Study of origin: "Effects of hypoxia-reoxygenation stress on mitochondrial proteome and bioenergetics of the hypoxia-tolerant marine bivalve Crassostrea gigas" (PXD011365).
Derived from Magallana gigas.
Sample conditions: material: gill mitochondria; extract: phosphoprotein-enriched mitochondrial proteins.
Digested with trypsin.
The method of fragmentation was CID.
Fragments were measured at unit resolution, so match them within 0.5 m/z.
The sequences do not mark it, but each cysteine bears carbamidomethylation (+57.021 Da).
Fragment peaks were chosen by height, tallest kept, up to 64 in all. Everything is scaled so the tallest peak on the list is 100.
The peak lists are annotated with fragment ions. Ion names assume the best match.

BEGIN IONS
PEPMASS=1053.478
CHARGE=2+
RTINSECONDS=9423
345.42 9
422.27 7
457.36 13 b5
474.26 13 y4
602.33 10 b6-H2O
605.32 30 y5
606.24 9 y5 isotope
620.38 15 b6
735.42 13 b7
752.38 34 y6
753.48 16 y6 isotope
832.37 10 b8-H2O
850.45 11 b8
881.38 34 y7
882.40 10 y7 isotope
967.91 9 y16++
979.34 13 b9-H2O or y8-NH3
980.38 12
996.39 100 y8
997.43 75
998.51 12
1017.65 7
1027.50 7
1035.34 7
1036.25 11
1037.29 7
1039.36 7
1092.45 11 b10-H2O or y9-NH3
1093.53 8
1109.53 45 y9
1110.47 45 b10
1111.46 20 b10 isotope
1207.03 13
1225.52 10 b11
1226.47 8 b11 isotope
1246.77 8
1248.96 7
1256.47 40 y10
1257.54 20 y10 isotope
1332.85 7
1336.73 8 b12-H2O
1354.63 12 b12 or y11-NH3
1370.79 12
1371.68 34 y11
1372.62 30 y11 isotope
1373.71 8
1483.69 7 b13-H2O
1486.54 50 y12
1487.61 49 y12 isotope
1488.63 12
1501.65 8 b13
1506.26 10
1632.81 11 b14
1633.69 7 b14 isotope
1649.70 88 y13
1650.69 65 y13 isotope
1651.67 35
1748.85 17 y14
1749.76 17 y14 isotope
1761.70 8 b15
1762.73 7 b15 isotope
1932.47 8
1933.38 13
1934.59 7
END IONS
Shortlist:
* ATGQVYDDFIDEFMEAVR - 0.99
Theoretical neutral mass: 2104.9412 Da
Explained intensity: 76%
Bonds covered: 13 of 17
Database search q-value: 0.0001
Neutral mass: 2104.941 Da
Order not shown by the fragments: A1-T2, G3-Q4, A16-R18